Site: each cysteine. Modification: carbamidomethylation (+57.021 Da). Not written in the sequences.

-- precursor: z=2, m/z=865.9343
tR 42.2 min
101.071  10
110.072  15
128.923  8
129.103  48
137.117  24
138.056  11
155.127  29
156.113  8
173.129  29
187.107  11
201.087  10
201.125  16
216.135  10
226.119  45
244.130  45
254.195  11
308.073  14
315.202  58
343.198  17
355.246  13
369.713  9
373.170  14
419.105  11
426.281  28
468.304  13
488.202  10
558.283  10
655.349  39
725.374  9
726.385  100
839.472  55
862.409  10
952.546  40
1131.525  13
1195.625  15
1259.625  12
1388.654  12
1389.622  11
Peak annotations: 137.117 [y1-H2O], 155.127 [y1], 173.129 [internal TV-CO], 187.107 [b2], 201.125 [internal TV], 216.135 [a3], 226.119 [b3-H2O], 244.130 [b3], 254.195 [y2], 308.073 [internal CM[Oxidation]], 315.202 [a4], 343.198 [b4], 355.246 [y3], 373.170 [internal SGVE], 426.281 [y4], 655.349 [y6], 726.385 [y7], 839.472 [y8], 952.546 [y9], 1195.625 [y11-CH4SO], 1259.625 [y11], 1388.654 [y12]
Matches:
* VSGVECM[Oxidation]IIANDATVK[Label:13C(6)15N(2)] 0.99
PTMs: oxidation on M7 and a heavy SILAC label on K16; Molecular formula: C65[13C]6H123N17[15N]2O26S2; Monoisotopic mass: 1729.8470 Da; Bond coverage: 12 of 15; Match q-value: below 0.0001; Protein match: Methylcrotonoyl-CoA carboxylase beta chain, mitochondrial (MCCC2, Q9HCC0); Protein positions: 126-141; Measured neutral mass: 1729.854 Da

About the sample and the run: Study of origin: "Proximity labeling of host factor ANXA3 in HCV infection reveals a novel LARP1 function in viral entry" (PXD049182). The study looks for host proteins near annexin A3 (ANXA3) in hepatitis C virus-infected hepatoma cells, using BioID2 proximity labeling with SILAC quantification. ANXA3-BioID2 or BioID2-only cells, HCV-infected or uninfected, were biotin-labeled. The sample: organism: Homo sapiens; hepatitis C virus; strain: Huh7.5; material: cell lysate streptavidin pull-down; extract: biotinylated proteins, streptavidin enrichment, in-gel trypsin digest. Digest: trypsin. MS instrument: Q Exactive | fragmentation: HCD.